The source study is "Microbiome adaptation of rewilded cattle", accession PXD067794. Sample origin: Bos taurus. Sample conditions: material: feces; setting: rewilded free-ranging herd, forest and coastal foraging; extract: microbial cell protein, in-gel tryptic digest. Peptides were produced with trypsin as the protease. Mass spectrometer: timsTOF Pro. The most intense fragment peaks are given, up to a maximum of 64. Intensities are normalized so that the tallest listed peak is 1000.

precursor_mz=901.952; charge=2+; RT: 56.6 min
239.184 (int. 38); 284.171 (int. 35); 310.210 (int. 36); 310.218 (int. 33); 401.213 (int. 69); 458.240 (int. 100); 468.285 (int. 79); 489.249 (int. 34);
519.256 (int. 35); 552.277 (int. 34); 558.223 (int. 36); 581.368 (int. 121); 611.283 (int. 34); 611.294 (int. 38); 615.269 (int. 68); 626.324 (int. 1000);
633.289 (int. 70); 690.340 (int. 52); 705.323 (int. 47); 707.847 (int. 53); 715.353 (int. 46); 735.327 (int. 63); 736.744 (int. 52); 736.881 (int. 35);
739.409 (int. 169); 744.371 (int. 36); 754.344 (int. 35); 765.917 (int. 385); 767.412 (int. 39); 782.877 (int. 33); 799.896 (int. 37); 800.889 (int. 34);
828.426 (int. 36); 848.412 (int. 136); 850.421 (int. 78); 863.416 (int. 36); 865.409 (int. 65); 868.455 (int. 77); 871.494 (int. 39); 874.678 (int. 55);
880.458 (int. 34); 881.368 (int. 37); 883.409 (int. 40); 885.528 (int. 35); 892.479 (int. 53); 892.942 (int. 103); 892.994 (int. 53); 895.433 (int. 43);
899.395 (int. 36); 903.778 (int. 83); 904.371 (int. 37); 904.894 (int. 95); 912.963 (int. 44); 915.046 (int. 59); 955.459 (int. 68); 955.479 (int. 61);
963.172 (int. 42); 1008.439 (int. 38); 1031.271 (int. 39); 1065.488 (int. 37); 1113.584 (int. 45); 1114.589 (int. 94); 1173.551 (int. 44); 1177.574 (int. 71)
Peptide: GFLNSSELSELPAGPER, secure, 99%
Modifications: none
Molecular formula: C78H123N21O28
Monoisotopic mass: 1801.8846 Da
Bond coverage: 9 of 16
Measured neutral mass: 1801.889 Da
Stretches of unproven order: G1-F2, L3-S5, S6-E7, P12-A13, P15-R17
Fragment matches: 401.213 is y3, 458.240 is y4, 626.324 is y6, 739.409 is y7, 868.455 is y8, 955.479 is y9, 799.896 is y15++, 519.256 is b5, 735.327 is b7, 848.412 is b8, 1177.574 is b11, 892.942 is precursor-H2O++